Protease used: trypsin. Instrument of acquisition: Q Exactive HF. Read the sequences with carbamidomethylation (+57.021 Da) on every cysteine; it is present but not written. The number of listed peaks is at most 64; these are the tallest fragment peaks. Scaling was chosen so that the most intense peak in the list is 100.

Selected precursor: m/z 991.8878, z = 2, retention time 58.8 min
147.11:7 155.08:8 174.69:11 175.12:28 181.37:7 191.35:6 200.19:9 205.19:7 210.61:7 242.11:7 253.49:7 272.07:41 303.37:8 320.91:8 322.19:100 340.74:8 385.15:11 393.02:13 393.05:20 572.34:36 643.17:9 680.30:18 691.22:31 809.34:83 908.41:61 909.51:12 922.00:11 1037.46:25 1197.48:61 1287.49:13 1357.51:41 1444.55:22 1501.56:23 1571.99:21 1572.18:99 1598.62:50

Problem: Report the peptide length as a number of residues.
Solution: A total of 16 residues.

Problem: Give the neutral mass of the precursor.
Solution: Subtract 1.00728 from the m/z and multiply the result by 2: 1981.761 Da.

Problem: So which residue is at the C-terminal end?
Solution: Arginine [R].

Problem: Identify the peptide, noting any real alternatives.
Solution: [Gln->pyro-Glu]-QCLPGSCCEVEENDFR, 99%

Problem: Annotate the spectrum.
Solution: internal PG (155.08), y1 (175.12), internal PGS (242.11), b2 (272.07), y2 (322.19), b3 (385.15), y5 (680.30), internal PGSCCE (691.22), y6 (809.34), y7 (908.41), y8 (1037.46), y9 (1197.48), y10 (1357.51), y11 (1444.55), y12 (1501.56), y13 (1598.62)